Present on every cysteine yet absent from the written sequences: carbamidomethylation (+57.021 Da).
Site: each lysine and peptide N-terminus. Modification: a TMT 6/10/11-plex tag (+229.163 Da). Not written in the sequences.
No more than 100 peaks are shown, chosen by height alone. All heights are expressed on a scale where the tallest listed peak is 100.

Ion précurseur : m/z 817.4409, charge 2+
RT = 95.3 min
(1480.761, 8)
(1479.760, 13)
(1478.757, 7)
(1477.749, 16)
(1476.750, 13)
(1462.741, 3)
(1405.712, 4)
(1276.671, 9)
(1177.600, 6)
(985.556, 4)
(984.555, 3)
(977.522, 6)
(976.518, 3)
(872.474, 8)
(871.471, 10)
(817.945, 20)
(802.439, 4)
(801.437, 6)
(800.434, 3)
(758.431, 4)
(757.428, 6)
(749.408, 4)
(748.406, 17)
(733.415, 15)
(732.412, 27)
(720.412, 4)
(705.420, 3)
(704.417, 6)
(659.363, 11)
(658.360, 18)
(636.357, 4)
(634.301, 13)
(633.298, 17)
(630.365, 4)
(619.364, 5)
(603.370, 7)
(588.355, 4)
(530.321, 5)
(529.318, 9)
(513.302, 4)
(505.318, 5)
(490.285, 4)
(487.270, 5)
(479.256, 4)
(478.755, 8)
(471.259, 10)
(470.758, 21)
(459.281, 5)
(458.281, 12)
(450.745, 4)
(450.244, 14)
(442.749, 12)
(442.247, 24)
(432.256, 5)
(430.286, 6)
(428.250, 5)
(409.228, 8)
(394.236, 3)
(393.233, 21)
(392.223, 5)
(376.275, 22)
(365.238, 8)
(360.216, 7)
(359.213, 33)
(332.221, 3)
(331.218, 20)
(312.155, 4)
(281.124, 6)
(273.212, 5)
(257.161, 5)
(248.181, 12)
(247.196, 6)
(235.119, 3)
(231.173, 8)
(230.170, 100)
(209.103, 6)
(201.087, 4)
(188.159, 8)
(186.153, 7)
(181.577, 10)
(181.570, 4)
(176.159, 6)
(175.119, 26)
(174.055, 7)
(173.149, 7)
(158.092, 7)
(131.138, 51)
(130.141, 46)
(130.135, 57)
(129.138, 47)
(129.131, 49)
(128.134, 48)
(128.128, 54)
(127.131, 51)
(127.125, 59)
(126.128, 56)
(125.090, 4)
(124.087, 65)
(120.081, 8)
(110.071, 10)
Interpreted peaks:
126.128  reporter ion
127.125  reporter ion
127.131  reporter ion
128.128  reporter ion
128.134  reporter ion
129.131  reporter ion
129.138  reporter ion
130.135  reporter ion
130.141  reporter ion
131.138  reporter ion
158.092  y1-17
175.119  y1
230.170  tag ion
231.173  tag ion+i
257.161  y2-17
331.218  a1
332.221  a1+i
359.213  b1
360.216  b1+i
430.286  a2
432.256  y4
458.281  b2
459.281  b2+i
529.318  b3
530.321  b3+i
630.365  a4
633.298  y5-17
634.301  y5-17+i
658.360  b4
659.363  b4+i
757.428  b5
758.431  b5+i
871.471  b6
872.474  b6+i
976.518  y8
984.555  b7
985.556  b7+i
Rank 1: EVAEVNLW(+31.99)GTVR (strong, 90%)
Intensity explained: 60%
Taxon: Mus musculus
Order not shown by the fragments: G9-V11

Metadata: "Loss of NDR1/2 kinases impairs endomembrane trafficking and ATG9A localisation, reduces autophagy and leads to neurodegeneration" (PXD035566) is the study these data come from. The sample is from Mus musculus. Sample details: strain: C57BL/6J background; material: hippocampus; time: postnatal day 20; extract: total proteome (phospho-enrichment flow-through), high-pH reversed-phase fraction; tmt mix: 5 control and 5 Ndr1/2 double knockout hippocampi; fraction: high-pH fraction 4. enzyme=trypsin. Instrument and fragmentation method: Orbitrap Eclipse, HCD.